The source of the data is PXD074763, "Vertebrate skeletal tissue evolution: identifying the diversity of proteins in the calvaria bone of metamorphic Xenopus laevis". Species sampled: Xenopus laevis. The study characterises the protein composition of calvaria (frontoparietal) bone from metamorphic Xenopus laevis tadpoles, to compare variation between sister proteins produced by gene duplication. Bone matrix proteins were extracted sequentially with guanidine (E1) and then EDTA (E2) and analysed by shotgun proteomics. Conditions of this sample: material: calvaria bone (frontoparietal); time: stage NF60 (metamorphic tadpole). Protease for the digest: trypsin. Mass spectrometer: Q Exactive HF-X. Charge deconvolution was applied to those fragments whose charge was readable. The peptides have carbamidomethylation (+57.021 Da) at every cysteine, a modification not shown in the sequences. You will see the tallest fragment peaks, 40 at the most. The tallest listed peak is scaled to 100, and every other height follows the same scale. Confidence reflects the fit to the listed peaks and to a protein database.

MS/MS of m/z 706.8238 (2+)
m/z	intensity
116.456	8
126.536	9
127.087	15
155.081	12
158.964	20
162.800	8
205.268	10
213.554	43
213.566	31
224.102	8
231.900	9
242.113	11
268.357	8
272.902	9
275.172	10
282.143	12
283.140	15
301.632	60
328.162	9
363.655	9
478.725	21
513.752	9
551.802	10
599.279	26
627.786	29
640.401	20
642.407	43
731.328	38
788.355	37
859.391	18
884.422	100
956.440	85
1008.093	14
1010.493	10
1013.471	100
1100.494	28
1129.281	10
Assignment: SAGPSGPAGPSGEEGR (prob. 0.99)
Precursor mass error: +0.2 ppm; Neutral mass: 1411.633 Da; Peptide ends: one end was not made by the enzyme; Order taken from the database: S1-A2, P10-R16
Annotated peaks: 1013.471 y11; 956.440 y10; 731.328 y7; 788.355 y8; 627.786 y14++; 1100.494 y12; 599.279 y13++; 478.725 y10++; 859.391 y9; 283.140 GPAG internal; 127.087 GP-CO internal; 155.081 GP internal; 242.113 GPS internal; 224.102 GPS-H2O internal